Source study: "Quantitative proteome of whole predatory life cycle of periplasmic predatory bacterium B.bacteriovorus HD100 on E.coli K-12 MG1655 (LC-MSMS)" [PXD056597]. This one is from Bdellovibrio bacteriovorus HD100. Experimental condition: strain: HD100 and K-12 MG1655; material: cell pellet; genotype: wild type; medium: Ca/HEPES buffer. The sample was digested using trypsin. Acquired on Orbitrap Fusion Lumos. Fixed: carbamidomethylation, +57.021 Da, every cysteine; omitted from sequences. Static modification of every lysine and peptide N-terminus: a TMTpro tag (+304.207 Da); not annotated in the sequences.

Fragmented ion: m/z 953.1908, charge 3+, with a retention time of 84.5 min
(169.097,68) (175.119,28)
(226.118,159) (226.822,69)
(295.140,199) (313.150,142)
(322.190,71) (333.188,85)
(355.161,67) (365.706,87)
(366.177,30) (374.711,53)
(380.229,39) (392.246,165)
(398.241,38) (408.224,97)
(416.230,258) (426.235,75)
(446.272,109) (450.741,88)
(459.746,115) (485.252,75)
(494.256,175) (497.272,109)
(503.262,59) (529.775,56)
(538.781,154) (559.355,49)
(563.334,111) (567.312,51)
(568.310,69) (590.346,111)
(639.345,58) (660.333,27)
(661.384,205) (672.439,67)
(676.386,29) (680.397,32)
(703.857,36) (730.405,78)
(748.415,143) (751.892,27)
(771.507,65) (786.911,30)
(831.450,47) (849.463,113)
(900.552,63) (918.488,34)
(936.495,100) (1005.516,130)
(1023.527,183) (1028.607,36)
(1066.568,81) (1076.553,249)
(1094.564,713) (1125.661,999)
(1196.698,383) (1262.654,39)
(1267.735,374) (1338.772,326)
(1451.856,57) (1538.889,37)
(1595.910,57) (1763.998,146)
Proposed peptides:
#1 SPTASTSSAPAGSLAAAPQEVLIIASR (confidence 0.99)
Elemental formula: C117[13C]7H210N32[15N]2O42
Theoretical neutral mass: 2856.5517 Da
Backbone bonds with an ion: 23 of 26
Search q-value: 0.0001
Observed mass: 2856.551 Da
Assigned peaks:
169.097	internal-AP
175.119	y1
226.118	internal-PQ
313.150	internal-PAGS
333.188	y3
355.161	internal-PQE
392.246	b1
426.235	internal-PAGSL
446.272	y4
497.272	internal-PAGSLA
559.355	y5
563.334	y10^2
567.312	internal-PQEVL
590.346	b3
661.384	b4
672.439	y6
680.397	internal-PQEVLI
730.405	b5-H2O
748.415	b5
771.507	y7
831.450	b6-H2O
849.463	b6
900.552	y8
918.488	b7-H2O
936.495	b7
1005.516	b8-H2O
1023.527	b8
1028.607	y9
1066.568	a9
1076.553	b9-H2O
1094.564	b9
1125.661	y10
1196.698	y11
1262.654	b11
1267.735	y12
1338.772	y13
1451.856	y14
1538.889	y15
1595.910	y16
1763.998	y18